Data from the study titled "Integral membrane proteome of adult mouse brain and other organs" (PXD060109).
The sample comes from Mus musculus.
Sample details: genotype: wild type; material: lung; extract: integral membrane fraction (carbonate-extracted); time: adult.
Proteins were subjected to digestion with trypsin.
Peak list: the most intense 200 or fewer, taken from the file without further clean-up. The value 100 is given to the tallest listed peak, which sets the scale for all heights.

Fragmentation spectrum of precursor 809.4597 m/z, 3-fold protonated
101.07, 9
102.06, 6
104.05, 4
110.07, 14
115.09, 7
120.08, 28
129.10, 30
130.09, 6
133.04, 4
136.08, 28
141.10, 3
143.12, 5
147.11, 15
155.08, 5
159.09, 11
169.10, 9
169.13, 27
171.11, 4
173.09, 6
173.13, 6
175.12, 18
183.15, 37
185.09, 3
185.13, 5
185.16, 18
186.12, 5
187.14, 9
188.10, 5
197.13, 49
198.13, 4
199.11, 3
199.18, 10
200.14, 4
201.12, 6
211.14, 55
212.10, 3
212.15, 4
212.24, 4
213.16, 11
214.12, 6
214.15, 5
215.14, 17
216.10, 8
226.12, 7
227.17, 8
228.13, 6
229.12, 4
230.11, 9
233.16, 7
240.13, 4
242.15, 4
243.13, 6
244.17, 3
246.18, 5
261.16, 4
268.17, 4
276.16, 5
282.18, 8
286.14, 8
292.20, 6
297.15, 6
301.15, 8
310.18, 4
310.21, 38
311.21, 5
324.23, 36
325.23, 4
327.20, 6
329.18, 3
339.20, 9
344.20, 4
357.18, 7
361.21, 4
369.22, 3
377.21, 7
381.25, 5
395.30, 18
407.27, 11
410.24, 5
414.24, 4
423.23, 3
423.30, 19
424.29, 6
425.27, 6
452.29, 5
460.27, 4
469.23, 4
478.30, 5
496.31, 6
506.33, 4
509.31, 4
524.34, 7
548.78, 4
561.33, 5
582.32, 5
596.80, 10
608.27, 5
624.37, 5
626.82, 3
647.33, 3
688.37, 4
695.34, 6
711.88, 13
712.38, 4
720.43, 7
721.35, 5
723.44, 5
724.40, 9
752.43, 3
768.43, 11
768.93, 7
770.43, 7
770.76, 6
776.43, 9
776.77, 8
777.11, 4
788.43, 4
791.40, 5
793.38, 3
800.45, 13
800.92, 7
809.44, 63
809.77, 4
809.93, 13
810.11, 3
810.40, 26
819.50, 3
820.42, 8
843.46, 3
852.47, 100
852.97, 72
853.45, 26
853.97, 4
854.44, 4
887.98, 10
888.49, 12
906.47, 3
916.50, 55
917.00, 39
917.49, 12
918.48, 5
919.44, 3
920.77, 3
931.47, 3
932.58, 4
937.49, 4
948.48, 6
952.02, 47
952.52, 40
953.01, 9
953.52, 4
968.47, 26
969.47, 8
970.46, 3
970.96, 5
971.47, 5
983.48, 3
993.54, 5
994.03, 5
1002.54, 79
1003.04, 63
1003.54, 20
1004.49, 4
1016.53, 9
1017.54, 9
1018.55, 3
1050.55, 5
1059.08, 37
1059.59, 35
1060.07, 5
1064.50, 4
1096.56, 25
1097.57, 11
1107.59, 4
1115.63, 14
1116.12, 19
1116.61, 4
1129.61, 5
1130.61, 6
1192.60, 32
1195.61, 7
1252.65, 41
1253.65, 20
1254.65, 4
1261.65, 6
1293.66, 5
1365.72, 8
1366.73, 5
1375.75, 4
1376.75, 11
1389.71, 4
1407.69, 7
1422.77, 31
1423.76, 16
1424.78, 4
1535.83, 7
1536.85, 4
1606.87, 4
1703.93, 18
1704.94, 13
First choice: VPLLTAGAPALGIGVKDEYALTTR - near certain
Modified residues: none
Molecular formula: C110H184N28O33
Backbone bonds with an ion: 20 of 23
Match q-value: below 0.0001
Neutral mass: 2425.357 Da
Annotated peaks: 102.06 (Imm-E) | 136.08 (Imm-Y) | 141.10 (int(AP-28)) | 143.12 (int(LG-28)) | 155.08 (int(TA-18)) | 169.10 (int(AP)) | 169.13 (a(2)) | 171.11 (int(LG)) | 173.09 (int(TA)) | 175.12 (y(1)) | 183.15 (int(PL-28)) | 185.13 (int(AL)) | 187.14 (int(LT-28)) | 197.13 (b(2)) | 198.13 (b(2)+i) | 199.18 (int(LL-28)) | 211.14 (int(PL)) | 212.10 (int(TAG-18)) | 212.15 (int(PL)+i) | 215.14 (int(LT)) | 226.12 (int(GAP)) | 227.17 (int(LL)) | 228.13 (int(GIG)) | 230.11 (int(TAG)) | 240.13 (int(APA)) | 242.15 (int(ALG)) | 276.16 (y(2)) | 282.18 (int(PAL)) | 292.20 (b(3)-18) | 297.15 (int(AGAP)) | 301.15 (int(TAGA)) | 310.21 (b(3)) | 311.21 (b(3)+i) | 324.23 (int(PLL)) | 325.23 (int(PLL)+i) | 339.20 (int(PALG)) | 377.21 (y(3)) | 395.30 (a(4)) | 423.30 (b(4)) | 425.27 (int(PLLT)) | 452.29 (int(PALGI)) | 496.31 (int(PLLTA)) | 506.33 (b(5)-18) | 509.31 (int(PALGIG)) | 524.34 (b(5)) | 548.78 (y(9)^2) | 561.33 (y(5)) | 626.82 (y(11)^2) | 711.88 (y(13)^2) | 712.38 (y(13)^2+i) | 723.44 (b(8)) | 724.40 (y(6)) | 768.43 (y(14)^2) | 768.93 (y(14)^2+i) | 776.43 (y(23)^3) | 776.77 (y(23)^3+i) | 777.11 (y(23)^3+2i) | 843.46 (y(16)-18^2) | 852.47 (y(16)^2) | 852.97 (y(16)^2+i) | 887.98 (y(17)^2) | 916.50 (y(18)^2) | 917.00 (y(18)^2+i) | 952.02 (y(19)^2) | 952.52 (y(19)^2+i) | 953.01 (y(19)^2+2i) | 953.52 (y(19)^2+3i) | 968.47 (y(8)) | 969.47 (y(8)+i) | 993.54 (y(20)-18^2) | 994.03 (y(20)-17^2) | 1002.54 (y(20)^2) | 1003.04 (y(20)^2+i) | 1003.54 (y(20)^2+2i) | 1059.08 (y(21)^2) | 1059.59 (y(21)^2+i) | 1096.56 (y(9)) | 1097.57 (y(9)+i) | 1115.63 (y(22)^2) | 1252.65 (y(11)) | 1253.65 (y(11)+i) | 1254.65 (y(11)+2i) | 1365.72 (y(12)) | 1366.73 (y(12)+i) | 1422.77 (y(13)) | 1535.83 (y(14)) | 1536.85 (y(14)+i) | 1606.87 (y(15)) | 1703.93 (y(16)) | 1704.94 (y(16)+i)
Likely interfering peptide: IVNTPFQVLMNSEK (2+), giving 147.11 (y(1)) | 213.16 (b(2)) | 327.20 (b(3)) | 608.27 (y(5)) | 721.35 (y(6)) | 820.42 (y(7)) | 948.48 (y(8)) | 1192.60 (y(10)) | 1293.66 (y(11)) | 1407.69 (y(12))